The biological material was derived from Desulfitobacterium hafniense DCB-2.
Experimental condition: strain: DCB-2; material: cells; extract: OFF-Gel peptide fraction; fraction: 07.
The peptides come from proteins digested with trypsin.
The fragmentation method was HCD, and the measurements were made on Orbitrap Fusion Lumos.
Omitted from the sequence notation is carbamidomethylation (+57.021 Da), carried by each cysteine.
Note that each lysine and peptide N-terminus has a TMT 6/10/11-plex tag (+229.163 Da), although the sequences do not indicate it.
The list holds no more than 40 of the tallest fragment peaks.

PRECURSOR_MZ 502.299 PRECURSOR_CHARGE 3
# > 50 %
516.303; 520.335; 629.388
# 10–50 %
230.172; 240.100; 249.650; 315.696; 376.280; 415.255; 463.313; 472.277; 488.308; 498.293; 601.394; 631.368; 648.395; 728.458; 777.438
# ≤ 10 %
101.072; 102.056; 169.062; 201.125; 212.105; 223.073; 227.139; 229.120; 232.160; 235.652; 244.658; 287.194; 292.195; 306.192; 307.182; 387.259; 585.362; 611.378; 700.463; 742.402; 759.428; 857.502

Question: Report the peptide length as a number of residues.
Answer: Length: 10 residues.

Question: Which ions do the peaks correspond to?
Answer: imm Q at 101.072 | imm E at 102.056 | internal-VE-CO at 201.125 | internal-VE at 229.120 | cleaved tag at 230.172 | y2^2 at 232.160 | b1 at 287.194 | y4-H2O^2 at 315.696 | y1 at 376.280 | a2 at 387.259 | b2 at 415.255 | y2 at 463.313 | a3 at 488.308 | b3-H2O at 498.293 | b3 at 516.303 | y3 at 520.335 | a4 at 601.394 | b4-H2O at 611.378 | b4 at 629.388 | y4-NH3 at 631.368 | y4 at 648.395 | a5 at 700.463 | b5 at 728.458 | y5-H2O at 759.428 | y5 at 777.438 | b6 at 857.502

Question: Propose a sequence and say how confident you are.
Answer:
1) GQTLVEQGSK, very high, 99%

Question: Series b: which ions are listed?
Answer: b1, b2, b3, b4, b5 and b6.

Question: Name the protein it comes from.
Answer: Efflux transporter, RND family, MFP subunit (Dhaf_4521, B8FWM4), residues 361 to 370.

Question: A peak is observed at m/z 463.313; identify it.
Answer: The peak at m/z 463.313 comes from y2, that is, the last 2 residues (SK), charge 1+.